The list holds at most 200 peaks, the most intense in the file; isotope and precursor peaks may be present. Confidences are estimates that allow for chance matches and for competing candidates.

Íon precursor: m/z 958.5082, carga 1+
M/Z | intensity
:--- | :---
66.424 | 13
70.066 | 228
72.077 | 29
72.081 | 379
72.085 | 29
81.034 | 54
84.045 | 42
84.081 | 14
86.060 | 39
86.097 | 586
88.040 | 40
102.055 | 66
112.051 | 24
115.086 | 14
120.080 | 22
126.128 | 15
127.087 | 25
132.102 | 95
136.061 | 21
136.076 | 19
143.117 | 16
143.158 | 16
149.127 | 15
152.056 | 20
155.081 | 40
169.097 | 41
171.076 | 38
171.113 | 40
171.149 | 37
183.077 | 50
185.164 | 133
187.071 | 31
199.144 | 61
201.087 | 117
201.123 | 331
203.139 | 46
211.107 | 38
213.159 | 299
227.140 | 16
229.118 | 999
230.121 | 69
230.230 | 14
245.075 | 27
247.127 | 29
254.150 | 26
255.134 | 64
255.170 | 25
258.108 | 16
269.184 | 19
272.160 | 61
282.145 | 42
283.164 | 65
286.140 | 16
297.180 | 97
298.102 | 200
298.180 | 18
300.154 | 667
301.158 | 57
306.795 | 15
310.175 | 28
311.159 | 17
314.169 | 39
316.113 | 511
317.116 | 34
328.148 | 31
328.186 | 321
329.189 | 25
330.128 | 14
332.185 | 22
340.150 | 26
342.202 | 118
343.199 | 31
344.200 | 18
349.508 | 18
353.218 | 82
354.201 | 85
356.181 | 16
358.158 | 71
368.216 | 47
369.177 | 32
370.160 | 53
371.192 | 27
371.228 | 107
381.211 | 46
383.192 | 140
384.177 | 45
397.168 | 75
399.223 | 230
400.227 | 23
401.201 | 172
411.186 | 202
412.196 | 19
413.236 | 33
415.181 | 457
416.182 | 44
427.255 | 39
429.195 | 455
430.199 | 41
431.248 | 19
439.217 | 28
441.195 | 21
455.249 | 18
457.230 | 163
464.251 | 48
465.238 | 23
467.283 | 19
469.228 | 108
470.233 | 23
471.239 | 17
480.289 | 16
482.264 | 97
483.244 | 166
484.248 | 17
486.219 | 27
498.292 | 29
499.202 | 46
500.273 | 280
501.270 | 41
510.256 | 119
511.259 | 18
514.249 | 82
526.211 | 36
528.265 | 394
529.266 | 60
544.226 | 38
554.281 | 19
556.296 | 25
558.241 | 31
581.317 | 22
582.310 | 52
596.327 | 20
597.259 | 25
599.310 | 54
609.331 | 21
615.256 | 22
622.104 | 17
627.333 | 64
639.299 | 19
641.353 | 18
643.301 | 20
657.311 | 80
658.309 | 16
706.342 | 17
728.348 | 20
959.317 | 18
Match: VEADLVEAL (prob. 0.95)
Elemental formula: C42H71N9O16
Share of listed intensity explained: 60%
Bond coverage: 7 of 8
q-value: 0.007
Precursor neutral mass: 957.501 Da
Order not fixed by the main ion series: V1-E2
Matched peaks: 72.081 (imm V) | 84.045 (imm E-H2O) | 86.097 (imm L/I) | 88.040 (imm D) | 102.055 (imm E) | 132.102 (y1) | 201.123 (a2) | 203.139 (y2) | 229.118 (b2) | 230.121 (b2 13C) | 272.160 (a3) | 298.102 (internal-EAD-H2O) | 300.154 (b3) | 301.158 (b3 13C) | 314.169 (y3-H2O) | 316.113 (internal-EAD) | 317.116 (internal-EAD 13C) | 328.186 (internal-DLV) | 329.189 (internal-DLV 13C) | 342.202 (internal-LVE) | 397.168 (b4-H2O) | 399.223 (internal-ADLV) | 400.227 (internal-ADLV 13C) | 413.236 (y4-H2O) | 415.181 (b4) | 416.182 (b4 13C) | 429.195 (internal-EADL) | 430.199 (internal-EADL 13C) | 431.248 (y4) | 457.230 (internal-DLVE) | 500.273 (a5) | 510.256 (b5-H2O) | 511.259 (b5-H2O 13C) | 528.265 (b5) | 529.266 (b5 13C) | 627.333 (b6) | 641.353 (y6-H2O)

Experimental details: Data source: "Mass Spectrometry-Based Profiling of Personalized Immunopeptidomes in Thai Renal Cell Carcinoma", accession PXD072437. The analysed material came from Homo sapiens. Sample conditions: material: kidney tumour tissue; clinical group: renal cell carcinoma; extract: HLA class I immunopeptides (W6/32 immunoprecipitation); fraction: 5. There was no protease digestion in this experiment. Instrument | Q Exactive HF.